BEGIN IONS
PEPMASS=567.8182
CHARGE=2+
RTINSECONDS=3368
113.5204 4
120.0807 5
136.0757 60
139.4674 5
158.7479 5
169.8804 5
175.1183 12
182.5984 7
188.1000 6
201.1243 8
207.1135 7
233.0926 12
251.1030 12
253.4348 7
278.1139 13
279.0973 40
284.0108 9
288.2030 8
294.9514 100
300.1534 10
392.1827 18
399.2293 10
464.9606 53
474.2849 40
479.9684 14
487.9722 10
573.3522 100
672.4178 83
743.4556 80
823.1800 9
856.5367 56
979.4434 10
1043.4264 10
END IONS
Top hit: YN(+0.98)LAVVWLR, 99%
Modified residues: deamidation on N2 | Theoretical neutral mass: 1133.6233 Da | Precursor error: -1.3 ppm | Organism: Homo sapiens
Labelled peaks:
imm. Y	136.08
y1	175.12
a2	251.10
b2	279.10
y2	288.20
internal N(+0.98)LA	300.15
b3	392.18
y3	474.28
y4	573.35
y5	672.42
y6	743.46
y7	856.54

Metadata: The sample originates from Homo sapiens. enzyme=trypsin. Fragmentation = HCD.